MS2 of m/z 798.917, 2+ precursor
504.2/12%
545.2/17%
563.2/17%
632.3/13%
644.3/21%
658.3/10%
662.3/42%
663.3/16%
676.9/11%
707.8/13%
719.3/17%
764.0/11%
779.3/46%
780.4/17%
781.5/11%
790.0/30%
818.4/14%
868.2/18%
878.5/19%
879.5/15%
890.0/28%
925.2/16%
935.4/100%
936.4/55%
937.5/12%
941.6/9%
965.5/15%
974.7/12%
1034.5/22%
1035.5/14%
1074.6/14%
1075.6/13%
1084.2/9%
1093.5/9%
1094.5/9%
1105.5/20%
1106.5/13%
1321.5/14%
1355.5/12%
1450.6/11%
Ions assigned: 504.2 [y4], 632.3 [y5 +Q], 779.3 [y6 +F], 878.5 [y7 +V], 935.4 [y8 +G], 1034.5 [y9 +V], 1105.5 [y10 +A], 563.2 [b6], 662.3 [b7 +V], 719.3 [b8 +G], 818.4 [b9 +V], 965.5 [b10 +F], 1093.5 [b11 +Q], 1321.5 [b13 +EV], 1450.6 [b14 +E], 545.2 [b6-H2O], 644.3 [b7-H2O], 790.0 [prec-H2O²⁺], 663.3 [b7 isotope], 780.4 [y6 isotope], 936.4 [y8 isotope], 1035.5 [y9 isotope], 1106.5 [y10 isotope]
Assignment: GYVTAAVGVFQEVEK - near certain
Mods: none; Backbone bonds with an ion: 9 of 14; Neutral mass: 1595.819 Da; Order taken from the database: G1-A5, E12-V13

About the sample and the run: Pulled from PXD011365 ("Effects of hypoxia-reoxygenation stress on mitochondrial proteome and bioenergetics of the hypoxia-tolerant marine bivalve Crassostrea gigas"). The sample was obtained from Magallana gigas. Sample conditions: material: gill mitochondria; extract: phosphoprotein-enriched mitochondrial proteins. Protease for the digest: trypsin. The fragment scans are low resolution (about ±0.5 m/z).